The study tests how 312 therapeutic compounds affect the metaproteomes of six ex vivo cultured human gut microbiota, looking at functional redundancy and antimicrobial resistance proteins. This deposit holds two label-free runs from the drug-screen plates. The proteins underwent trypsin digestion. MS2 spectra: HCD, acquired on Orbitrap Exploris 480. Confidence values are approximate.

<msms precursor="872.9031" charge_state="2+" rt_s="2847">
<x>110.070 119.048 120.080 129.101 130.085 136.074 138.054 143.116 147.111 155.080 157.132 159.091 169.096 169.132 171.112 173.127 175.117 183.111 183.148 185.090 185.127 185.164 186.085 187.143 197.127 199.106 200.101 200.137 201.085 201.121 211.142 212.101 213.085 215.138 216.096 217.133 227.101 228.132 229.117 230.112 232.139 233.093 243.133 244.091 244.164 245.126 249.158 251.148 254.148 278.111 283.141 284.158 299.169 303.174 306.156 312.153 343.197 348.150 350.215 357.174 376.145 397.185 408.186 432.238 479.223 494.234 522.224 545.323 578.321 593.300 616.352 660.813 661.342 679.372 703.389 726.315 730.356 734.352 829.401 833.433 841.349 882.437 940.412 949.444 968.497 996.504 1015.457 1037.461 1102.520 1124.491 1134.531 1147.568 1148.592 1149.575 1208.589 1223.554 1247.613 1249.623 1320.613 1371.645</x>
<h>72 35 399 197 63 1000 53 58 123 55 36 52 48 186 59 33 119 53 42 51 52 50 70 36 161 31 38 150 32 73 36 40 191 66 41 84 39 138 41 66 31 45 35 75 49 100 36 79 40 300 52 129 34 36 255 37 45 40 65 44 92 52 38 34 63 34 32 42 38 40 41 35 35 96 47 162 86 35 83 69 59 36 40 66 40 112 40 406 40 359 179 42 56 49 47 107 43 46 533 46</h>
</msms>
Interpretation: GGYFPVSPVDSFADMR
Assignment confidence: very high, 99%
PTMs: none
Elemental formula: C79H113N19O24S
Mass error: -0.6 ppm
Share of listed intensity explained: 51%
Bond coverage: 10 of 15
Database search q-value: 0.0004
Observed mass: 1743.792 Da
Assignments:
ion	m/z
y1	175.117
y2	306.156
y6	726.315
y7	841.349
y8	940.412
y9	1037.461
y10	1124.491
y11	1223.554
y12	1320.613
y12++	660.813
y13++	734.352
b3	278.111
b5	522.224
a5	494.234
PV-CO internal	169.132
SP internal	185.090
PV internal	197.127
FP-CO internal	217.133
FP internal	245.126
PVS internal	284.158
PVD internal	312.153
YFP internal	408.186
Imm-F	120.080
Imm-Y	136.074
Apparently also in the isolation window: IHVLDTPGYPDYIGQDMSALDAVK (3+, m/z 873.43): y1 147.111, b2 251.148, b3 350.215, y4 432.238, y5 545.323, b5 578.321, b6 679.372, y7 703.389, b9 996.504, y11 1134.531, b11 1208.589, y12 1247.613, b12 1371.645